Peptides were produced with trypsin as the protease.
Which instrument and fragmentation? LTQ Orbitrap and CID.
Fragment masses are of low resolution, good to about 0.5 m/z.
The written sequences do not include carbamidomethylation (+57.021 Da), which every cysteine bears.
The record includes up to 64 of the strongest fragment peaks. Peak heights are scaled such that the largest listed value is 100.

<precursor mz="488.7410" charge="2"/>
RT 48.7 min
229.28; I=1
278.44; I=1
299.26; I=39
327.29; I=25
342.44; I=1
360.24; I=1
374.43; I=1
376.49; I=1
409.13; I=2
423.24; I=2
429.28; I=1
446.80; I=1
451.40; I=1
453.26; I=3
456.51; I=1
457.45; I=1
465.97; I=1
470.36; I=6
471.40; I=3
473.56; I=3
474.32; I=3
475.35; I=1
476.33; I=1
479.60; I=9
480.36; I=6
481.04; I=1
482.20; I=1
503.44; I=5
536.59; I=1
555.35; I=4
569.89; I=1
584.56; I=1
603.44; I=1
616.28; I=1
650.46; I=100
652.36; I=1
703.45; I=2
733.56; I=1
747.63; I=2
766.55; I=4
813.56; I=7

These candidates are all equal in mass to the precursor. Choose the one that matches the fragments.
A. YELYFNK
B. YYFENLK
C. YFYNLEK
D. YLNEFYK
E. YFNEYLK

Candidate B, YYFENLK.

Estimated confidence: 0.95
Peaks accounted for: 299.26 is a2 | 327.29 is b2 | 474.32 is b3 | 475.35 is b3 isotope | 479.60 is parent-H2O++ | 503.44 is y4 | 650.46 is y5